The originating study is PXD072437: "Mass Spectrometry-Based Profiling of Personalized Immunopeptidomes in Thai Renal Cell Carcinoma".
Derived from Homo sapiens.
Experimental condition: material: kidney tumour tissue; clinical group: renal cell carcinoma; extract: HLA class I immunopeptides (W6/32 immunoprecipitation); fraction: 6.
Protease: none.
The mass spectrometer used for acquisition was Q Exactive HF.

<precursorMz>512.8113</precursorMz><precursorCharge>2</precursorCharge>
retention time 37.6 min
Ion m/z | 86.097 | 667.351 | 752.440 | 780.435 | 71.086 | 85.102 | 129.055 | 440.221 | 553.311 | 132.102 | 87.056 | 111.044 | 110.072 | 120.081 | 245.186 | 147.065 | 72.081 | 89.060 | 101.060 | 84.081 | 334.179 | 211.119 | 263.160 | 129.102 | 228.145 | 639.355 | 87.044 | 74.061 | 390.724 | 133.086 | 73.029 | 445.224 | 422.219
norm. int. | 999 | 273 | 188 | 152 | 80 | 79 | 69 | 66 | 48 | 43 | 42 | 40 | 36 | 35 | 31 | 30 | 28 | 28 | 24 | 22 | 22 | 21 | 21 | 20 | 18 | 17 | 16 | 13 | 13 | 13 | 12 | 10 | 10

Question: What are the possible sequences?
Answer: ARPDINLIL 0.99

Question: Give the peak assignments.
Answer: 86.10 = Imm-L/I, 87.06 = Imm-N, 132.10 = y_1+, 211.12 = b_2-NH3+, 228.15 = b_2+, 245.19 = y_2+, 334.18 = b_6++, 390.72 = b_7++, 422.22 = b_4-H2O+, 440.22 = b_4+, 553.31 = b_5+, 639.36 = a_6+, 667.35 = b_6+, 752.44 = a_7+, 780.44 = b_7+